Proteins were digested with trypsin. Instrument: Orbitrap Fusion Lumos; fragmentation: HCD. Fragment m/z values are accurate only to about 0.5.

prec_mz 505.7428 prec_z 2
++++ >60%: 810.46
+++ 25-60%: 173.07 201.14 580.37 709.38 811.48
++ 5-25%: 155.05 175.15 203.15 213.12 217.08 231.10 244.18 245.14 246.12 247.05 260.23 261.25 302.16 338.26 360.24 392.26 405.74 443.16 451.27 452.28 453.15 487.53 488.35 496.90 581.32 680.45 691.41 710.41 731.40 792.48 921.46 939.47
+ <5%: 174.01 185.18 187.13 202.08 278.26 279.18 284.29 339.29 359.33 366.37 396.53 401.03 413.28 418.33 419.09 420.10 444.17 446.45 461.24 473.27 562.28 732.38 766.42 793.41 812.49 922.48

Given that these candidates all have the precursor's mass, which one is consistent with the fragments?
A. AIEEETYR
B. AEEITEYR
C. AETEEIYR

Chosen: C (AETEEIYR). Count the b and y ions that match: 7 for A, 8 for B and 10 for C.

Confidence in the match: 99%
Peak assignments: 173.07: a2 | 175.15: y1 | 201.14: b2 | 284.29: b3-H2O | 302.16: b3 | 338.26: y2 | 405.74: y6^2 | 413.28: b4-H2O | 451.27: y3 | 496.90: precursor-H2O^2 | 562.28: y4-H2O | 580.37: y4 | 581.32: y4 13C | 691.41: y5-H2O | 709.38: y5 | 710.41: y5 13C | 792.48: y6-H2O | 810.46: y6 | 811.48: y6 13C | 921.46: y7-H2O | 939.47: y7